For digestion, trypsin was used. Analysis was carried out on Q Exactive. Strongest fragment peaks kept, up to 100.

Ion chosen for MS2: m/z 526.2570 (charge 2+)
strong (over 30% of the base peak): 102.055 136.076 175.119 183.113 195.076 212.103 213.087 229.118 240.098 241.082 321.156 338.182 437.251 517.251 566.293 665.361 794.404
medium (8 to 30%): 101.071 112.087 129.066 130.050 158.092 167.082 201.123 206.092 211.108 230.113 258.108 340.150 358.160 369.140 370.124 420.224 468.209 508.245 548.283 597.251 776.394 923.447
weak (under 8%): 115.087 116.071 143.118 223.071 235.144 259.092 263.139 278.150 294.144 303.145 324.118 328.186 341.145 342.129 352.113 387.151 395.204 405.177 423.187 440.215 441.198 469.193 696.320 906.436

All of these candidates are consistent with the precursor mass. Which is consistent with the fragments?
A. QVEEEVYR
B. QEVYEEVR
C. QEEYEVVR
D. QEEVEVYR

QEEVEVYR, labeled D.

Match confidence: 99%
Peak assignments: y1 175.119 | y2 338.182 | y3 437.251 | y4 566.293 | y5 665.361 | y6 794.404 | y7 923.447 | b2 258.108 | b3 387.151 | y1-17 158.092 | y2-17 321.156 | y3-17 420.224 | y4-18 548.283 | y6-18 776.394 | b2-18 240.098 | b2-17 241.082 | b3-18 369.140 | b3-17 370.124 | b4-18 468.209 | b4-17 469.193 | b5-18 597.251 | b6-18 696.320 | a1 101.071 | a2 230.113 | precursor-18(2+) 517.251 | int. EV-28 201.123 | int. EV-18 211.108 | int. EV 229.118 | int. VY-28 235.144 | int. EE 259.092 | int. VY 263.139 | int. VEV 328.186 | int. EEV-18 340.150 | int. EEV 358.160 | immonium E 102.055 | immonium R-17 112.087 | immonium Y 136.076